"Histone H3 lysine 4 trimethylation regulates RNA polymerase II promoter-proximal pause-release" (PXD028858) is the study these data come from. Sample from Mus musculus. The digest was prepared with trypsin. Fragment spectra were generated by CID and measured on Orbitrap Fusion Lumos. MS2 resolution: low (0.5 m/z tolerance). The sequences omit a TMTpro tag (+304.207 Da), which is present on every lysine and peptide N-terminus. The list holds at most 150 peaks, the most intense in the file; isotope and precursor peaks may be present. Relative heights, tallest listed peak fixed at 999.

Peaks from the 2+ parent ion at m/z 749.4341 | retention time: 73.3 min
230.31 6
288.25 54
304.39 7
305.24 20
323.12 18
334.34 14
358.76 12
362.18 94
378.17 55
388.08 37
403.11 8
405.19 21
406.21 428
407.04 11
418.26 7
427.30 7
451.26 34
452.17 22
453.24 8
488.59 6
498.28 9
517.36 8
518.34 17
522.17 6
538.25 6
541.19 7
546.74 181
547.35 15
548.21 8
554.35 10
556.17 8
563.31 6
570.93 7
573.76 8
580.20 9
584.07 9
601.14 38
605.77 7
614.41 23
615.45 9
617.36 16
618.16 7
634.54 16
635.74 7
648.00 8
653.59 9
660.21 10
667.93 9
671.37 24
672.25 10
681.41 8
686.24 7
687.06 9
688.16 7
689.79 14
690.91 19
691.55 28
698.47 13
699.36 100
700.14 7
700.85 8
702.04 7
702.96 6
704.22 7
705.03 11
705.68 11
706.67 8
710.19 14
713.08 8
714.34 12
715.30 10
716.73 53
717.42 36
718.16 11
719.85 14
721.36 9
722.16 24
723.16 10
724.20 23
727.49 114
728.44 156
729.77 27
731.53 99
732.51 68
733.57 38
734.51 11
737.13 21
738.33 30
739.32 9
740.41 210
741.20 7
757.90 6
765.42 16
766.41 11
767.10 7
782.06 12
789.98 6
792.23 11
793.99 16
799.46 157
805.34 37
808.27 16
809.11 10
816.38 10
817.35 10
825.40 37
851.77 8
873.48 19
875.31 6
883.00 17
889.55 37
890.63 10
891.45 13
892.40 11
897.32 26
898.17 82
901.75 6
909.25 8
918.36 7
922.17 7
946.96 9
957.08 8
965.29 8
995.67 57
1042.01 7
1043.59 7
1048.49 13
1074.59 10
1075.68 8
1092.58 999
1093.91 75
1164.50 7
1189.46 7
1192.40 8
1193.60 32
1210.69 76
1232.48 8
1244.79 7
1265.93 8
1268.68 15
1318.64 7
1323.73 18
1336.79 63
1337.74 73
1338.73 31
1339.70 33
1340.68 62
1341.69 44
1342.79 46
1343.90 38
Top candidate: TPPVPTPSEIR [high, 99%]
Calculated mass: 1496.8523 Da | Mass error: +0.9 ppm | Share of listed intensity explained: 49% | Cleavages seen: 6 of 10 | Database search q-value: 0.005 | Protein match: Nucleolar protein 1 (Nop2, E9QN31) | Taxon: Mus musculus | Precursor neutral mass: 1496.854 Da
Annotated peaks:
y2	288.25
a1	378.17
b1	406.21
b1 13C	407.04
y10(2+)	546.74
a4	671.37
b4	699.36
precursor-18(2+)	740.41
y7	799.46
b6	897.32
y8	898.17
y9	995.67
y10	1092.58
b9	1210.69